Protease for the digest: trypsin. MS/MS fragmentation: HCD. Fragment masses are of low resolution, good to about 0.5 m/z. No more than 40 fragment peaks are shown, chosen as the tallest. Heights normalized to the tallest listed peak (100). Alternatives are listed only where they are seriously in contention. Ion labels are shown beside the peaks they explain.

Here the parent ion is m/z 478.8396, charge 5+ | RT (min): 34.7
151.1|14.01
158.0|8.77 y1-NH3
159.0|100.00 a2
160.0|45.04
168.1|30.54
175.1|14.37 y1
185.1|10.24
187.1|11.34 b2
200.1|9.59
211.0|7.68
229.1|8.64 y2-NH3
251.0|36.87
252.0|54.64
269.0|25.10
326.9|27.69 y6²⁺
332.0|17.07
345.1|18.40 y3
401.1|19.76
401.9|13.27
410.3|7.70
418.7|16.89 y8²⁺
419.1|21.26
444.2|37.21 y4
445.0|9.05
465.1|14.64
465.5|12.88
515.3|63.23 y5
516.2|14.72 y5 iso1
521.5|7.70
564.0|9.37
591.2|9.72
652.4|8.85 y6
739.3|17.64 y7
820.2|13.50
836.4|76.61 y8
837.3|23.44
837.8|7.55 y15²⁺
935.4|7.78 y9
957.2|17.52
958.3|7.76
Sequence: SVDDYHEC[Carbamidomethyl]HLAKVPSHAVVAR 0.99
Modified residues: carbamidomethylation on C8
Monoisotopic mass: 2389.1597 Da
Mass error: +0.8 ppm
Explained intensity: 50%
Bond coverage: 10 of 20
Order not shown by the fragments: S1-V2, D3-H6, E7-K12, V19-A20